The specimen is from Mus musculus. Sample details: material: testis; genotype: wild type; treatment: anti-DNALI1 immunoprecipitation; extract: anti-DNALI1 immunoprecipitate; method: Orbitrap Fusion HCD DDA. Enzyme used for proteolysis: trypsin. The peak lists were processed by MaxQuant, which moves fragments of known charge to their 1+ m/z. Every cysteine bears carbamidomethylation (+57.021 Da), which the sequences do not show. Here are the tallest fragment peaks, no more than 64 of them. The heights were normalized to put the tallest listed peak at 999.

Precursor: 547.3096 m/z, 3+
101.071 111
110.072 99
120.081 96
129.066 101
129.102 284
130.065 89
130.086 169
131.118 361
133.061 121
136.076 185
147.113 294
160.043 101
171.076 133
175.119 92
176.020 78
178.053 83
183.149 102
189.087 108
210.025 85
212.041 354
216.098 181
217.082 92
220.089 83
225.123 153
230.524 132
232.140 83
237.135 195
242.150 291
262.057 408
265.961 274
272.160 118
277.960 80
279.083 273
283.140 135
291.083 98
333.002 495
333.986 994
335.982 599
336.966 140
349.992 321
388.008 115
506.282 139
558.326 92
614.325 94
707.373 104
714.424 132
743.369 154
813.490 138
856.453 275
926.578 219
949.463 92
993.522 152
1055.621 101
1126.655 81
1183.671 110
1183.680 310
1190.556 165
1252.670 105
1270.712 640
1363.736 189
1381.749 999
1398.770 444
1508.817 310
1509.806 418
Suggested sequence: LQQSGAELVRPGASVK
Match probability: 99%
Also possible: none
PTMs: none
Formula: C70H122N22O23
Precursor mass error: +1.0 ppm
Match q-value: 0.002
Cleavage: one end was not made by the enzyme
Ion assignments: 147.113: y1+, 558.326: y6+, 714.424: y7+, 813.490: y8+, 926.578: y9+, 1055.621: y10+, 1126.655: y11+, 1183.680: y12+, 1270.712: y13+, 1398.770: y14+, 242.150: b2+, 129.102: y1-H2O+, 130.086: y1-NH3+, 1381.749: y14-NH3+, 1508.817: y15-H2O+, 1509.806: y15-NH3+, 225.123: b2-NH3+, 216.098: int SGA, 101.071: imm(Q)